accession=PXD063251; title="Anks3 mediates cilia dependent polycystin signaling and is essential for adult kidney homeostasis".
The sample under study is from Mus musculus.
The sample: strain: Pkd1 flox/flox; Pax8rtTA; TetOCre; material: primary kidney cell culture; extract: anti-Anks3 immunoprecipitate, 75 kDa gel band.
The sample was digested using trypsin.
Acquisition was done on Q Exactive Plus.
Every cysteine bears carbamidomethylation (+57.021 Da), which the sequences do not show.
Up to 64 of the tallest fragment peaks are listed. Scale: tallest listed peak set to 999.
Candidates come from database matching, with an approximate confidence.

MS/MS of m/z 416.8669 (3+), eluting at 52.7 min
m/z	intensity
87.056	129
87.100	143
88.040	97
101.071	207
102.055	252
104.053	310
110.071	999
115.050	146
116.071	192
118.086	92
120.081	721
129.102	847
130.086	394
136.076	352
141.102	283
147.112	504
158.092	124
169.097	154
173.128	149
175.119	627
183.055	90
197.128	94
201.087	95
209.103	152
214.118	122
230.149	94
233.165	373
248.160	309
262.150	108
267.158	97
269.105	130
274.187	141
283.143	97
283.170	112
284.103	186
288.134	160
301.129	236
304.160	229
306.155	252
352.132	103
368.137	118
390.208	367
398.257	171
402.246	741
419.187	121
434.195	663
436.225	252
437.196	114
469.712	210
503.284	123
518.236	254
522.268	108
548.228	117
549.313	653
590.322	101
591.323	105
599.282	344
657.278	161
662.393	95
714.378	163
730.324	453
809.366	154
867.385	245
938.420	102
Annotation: 147.112 -> y1 +K; 248.160 -> y2 +T; 436.225 -> y4 +GM; 599.282 -> y5 +Y; 730.324 -> y6 +M; 867.385 -> y7 +H; 434.195 -> y7(2+); 938.420 -> y8 +A; 469.712 -> y8(2+); 518.236 -> y9(2+) +P; 115.050 -> b2 +GG; 214.118 -> b3 +V; 129.102 -> y1-H2O; 130.086 -> y1-NH3; 230.149 -> y2-H2O; 116.071 -> y2-NH3(2+); 87.056 -> a2; 306.155 -> internal-PAH; 352.132 -> internal-MYG; 437.196 -> internal-PAHM; 657.278 -> internal-PAHMYG; 104.053 -> imm(M); 110.071 -> imm(H); 136.076 -> imm(Y)
Proposed peptide: GGVPAHMYGMTK
Posterior probability: 0.99
Modifications: none
Calculated monoisotopic mass: 1247.5791 Da
Mass error: -0.2 ppm
Matched intensity: 48%
Backbone bonds with an ion: 9 of 11
Source protein: Protein ecdysoneless homolog (Ecd, Q9CS74)
Residues: 69-80
Taxon: Mus musculus
Order not shown by the fragments: G9-M10